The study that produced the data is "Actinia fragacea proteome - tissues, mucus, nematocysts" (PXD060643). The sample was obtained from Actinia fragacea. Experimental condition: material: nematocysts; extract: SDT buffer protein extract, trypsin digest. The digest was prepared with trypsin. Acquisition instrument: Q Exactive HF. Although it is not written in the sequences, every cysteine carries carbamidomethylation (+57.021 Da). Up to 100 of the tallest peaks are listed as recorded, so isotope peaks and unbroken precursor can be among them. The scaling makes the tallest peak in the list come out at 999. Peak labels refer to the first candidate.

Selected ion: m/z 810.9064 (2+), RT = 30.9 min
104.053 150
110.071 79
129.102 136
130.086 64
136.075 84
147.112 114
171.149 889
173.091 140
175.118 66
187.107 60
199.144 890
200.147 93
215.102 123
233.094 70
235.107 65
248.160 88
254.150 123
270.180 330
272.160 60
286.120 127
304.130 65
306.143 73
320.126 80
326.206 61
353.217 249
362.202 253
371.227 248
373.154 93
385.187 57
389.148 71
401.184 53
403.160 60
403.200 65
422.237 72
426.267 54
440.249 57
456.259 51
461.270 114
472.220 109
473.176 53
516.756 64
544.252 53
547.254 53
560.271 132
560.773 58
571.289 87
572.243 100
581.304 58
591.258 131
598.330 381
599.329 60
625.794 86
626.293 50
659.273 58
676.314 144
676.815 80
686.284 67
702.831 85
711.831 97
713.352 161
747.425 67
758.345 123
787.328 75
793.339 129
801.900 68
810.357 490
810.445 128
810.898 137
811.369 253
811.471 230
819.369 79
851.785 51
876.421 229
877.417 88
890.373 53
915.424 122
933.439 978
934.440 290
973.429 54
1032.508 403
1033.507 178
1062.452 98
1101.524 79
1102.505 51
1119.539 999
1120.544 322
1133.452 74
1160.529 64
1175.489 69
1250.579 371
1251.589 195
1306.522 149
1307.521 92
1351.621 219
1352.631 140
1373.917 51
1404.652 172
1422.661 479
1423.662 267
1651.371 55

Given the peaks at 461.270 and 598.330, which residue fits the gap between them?
Observed 137.060, residue mass 137.059, matched to histidine (H).

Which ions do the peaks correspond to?
y1 +K 147.112
y2 +T 248.160
y3 +N 362.202
y4 +V 461.270
y5 +H 598.330
y6 +D 713.352
y7 +Y 876.421
y8 +G 933.439
y9 +V 1032.508
y9^2 516.756
y10 +S 1119.539
y10^2 560.271
y11 +M 1250.579
y11^2 625.794
y12 +T 1351.621
y12^2 676.314
y13 +A 1422.661
y13^2 711.831
b2 +VV 199.144
b3 +A 270.180
b4 +T 371.227
b11 1160.529
y1-H2O 129.102
y1-NH3 130.086
y5-NH3 581.304
y8-H2O 915.424
y10-H2O 1101.524
y10-NH3 1102.505
y13-H2O 1404.652
y13-H2O^2 702.831
b4-H2O 353.217
b6-H2O 571.289
a2 171.149
precursor-H2O^2 801.900
precursor^2 810.898
internal AT 173.091
internal SV 187.107
internal TM 233.094
internal VAT-H2O 254.150
internal VAT 272.160
internal ATM-H2O 286.120
internal ATM 304.130
internal TMS 320.126
internal VATM 403.200
internal GYDH 473.176
imm(M) 104.053
imm(H) 110.071
imm(Y) 136.075
b2+i 200.147
y10^2+i 560.773
y5+i 599.329
y11^2+i 626.293
y12^2+i 676.815
y7+i 877.417
y8+i 934.440
y9+i 1033.507
y10+i 1120.544
y11+i 1251.589
y12+i 1352.631
y13+i 1423.662

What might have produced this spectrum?
1. VVATMSVGYDHVNTK (99%)

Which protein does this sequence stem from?
Glyoxylate reductase/hydroxypyruvate reductase (LOC116287637, A0A6P8H3Z9, Actinia tenebrosa), residues 72 to 86.

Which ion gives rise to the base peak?
m/z: 1119.539 | Ion: y10 | Description: the last 10 residues (SVGYDHVNTK), charge 1+